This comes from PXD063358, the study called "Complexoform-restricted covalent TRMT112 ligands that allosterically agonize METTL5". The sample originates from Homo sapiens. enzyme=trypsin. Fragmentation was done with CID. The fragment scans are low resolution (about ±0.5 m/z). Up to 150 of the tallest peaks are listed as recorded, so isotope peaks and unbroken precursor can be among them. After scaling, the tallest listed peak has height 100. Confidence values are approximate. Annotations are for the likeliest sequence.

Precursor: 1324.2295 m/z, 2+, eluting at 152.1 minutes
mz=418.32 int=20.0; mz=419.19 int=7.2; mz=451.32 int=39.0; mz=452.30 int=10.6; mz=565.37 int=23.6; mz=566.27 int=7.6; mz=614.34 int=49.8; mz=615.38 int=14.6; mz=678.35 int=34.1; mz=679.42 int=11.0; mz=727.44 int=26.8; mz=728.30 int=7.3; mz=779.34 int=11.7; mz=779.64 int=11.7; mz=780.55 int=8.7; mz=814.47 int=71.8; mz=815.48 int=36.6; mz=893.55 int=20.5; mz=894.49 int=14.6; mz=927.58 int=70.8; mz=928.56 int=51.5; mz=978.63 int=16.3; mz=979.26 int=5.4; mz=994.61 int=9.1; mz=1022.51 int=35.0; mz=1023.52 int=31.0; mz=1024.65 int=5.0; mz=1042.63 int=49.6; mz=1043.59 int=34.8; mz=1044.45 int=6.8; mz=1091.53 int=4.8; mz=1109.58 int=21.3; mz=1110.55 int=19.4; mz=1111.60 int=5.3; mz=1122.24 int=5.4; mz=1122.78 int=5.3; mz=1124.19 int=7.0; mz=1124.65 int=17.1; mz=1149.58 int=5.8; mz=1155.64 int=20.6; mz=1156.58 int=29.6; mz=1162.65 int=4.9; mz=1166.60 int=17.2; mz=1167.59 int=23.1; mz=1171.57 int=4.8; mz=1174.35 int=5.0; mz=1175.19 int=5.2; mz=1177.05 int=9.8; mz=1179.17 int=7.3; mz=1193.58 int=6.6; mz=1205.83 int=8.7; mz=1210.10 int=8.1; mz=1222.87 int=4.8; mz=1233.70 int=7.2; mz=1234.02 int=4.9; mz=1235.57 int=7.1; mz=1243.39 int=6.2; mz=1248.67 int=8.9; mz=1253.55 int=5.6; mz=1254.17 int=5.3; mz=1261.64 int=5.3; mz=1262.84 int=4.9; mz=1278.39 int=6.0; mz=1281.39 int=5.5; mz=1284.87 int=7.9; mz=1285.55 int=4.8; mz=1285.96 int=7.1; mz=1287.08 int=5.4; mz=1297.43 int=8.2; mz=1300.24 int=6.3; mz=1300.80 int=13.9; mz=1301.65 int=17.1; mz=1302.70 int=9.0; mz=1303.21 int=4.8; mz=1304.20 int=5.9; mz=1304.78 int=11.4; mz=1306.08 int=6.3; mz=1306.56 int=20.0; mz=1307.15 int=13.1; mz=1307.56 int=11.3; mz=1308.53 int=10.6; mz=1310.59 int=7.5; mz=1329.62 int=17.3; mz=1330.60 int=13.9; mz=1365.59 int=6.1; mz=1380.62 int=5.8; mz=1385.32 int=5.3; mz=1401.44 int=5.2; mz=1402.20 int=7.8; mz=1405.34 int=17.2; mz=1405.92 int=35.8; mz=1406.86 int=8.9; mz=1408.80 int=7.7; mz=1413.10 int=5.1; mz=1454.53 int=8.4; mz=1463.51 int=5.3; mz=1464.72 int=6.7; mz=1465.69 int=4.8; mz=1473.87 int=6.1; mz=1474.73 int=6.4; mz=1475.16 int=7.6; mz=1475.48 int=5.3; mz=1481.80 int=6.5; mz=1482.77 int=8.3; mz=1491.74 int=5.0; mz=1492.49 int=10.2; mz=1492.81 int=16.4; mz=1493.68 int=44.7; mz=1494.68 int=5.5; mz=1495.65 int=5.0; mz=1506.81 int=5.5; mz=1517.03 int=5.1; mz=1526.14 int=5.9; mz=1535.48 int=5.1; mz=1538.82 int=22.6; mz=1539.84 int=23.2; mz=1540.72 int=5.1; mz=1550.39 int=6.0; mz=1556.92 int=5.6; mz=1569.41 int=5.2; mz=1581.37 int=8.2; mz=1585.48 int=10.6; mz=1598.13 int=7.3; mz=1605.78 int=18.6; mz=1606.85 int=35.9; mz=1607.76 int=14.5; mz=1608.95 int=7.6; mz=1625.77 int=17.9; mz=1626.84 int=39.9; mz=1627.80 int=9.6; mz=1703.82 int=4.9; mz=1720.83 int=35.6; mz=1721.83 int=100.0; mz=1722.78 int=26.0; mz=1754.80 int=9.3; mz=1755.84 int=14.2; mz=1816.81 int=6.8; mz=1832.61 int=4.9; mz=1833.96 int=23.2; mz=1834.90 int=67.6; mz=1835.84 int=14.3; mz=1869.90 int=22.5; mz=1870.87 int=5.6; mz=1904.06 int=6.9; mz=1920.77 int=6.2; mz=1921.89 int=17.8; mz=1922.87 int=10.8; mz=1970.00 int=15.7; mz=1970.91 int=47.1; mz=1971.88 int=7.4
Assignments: {"418.32": "b1", "419.19": "b1 iso1", "451.32": "y1", "452.30": "y1 iso1", "565.37": "b2", "566.27": "b2 iso1", "614.34": "y2", "615.38": "y2 iso1", "678.35": "b3", "679.42": "b3 iso1", "727.44": "y3", "728.30": "y3 iso1", "779.34": "b4", "814.47": "y4", "815.48": "y4 iso1", "893.55": "b5", "894.49": "b5 iso1", "927.58": "y5", "928.56": "y5 iso1", "994.61": "a6", "1022.51": "b6", "1042.63": "y6", "1043.59": "y6 iso1", "1091.53": "b7-H2O", "1109.58": "b7", "1149.58": "b8-NH3", "1155.64": "y7", "1166.60": "b8", "1301.65": "a9 or y8-NH3", "1329.62": "b9", "1330.60": "b9 iso1", "1474.73": "b10-H2O", "1481.80": "y9", "1492.81": "b10", "1538.82": "y10", "1539.84": "y10 iso1", "1605.78": "b11", "1625.77": "y11", "1703.82": "b12-NH3", "1720.83": "b12", "1754.80": "y12", "1833.96": "b13", "1970.00": "y14"}
What it could be:
- [+304.2071]-LFLTNESGYYLDISLYK[+304.2071] (confidence 50%)
- [+304.2071]-LFITNESGYYLDISLYK[+304.2071] (confidence 50%)